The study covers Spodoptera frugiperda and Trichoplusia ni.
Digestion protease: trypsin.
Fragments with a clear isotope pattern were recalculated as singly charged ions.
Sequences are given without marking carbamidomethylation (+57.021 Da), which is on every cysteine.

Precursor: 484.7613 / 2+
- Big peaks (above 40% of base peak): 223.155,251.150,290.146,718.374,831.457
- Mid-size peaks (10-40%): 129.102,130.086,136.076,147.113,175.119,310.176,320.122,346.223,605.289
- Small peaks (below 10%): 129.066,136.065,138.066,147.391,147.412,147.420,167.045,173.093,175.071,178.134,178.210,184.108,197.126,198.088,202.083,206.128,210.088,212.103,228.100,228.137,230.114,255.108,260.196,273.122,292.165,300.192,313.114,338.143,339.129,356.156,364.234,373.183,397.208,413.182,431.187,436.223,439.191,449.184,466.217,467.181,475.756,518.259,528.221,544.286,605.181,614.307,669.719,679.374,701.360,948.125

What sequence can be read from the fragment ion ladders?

From precursor m/z 484.7613 and charge 2+, the neutral mass comes to 967.508 Da.

Stepping through the y ions from the C-terminus, beginning from water plus a proton (19.018):
y1 175.119: +156.101 = R
y2 290.146: +115.027 = D
y4 518.259: +228.113 = tentatively D + L/I, or E + V, or M + P, order unknown
y5 605.289: +87.030 = S
y6 718.374: +113.085 = L/I
y7 831.457: +113.083 = L/I
Step from the final y ion to the whole peptide (MH+): 137.06 = H

The b-ion series, read from the N-terminus, with a start of 1.007 (one proton):
b2 251.150: +250.143 = tentatively H + L/I, order unknown
b3 364.234: +113.084 = L/I
b? 679.374: +315.140 = tentatively E + W, order unknown
The last b ion falls 271.13 short of MH+ minus water, which corresponds to tentatively D + R, order unknown

Reading, N- to C-terminus: HLLS[228.113]DR (unresolved stretches are given as masses). Leu and Ile weigh the same, so both are written L.

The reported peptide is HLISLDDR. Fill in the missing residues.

LD weighs 228.111, for the gap of 228.113.
Calculated mass 967.509 Da; observed 967.508 Da.

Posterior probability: 0.99
Ion assignments: 175.119 y1, 223.155 a2, 251.150 b2, 273.122 y2-NH3, 290.146 y2, 346.223 b3-H2O, 364.234 b3, 475.756 precursor-H2O²⁺, 518.259 y4, 605.289 y5, 679.374 b6, 718.374 y6, 831.457 y7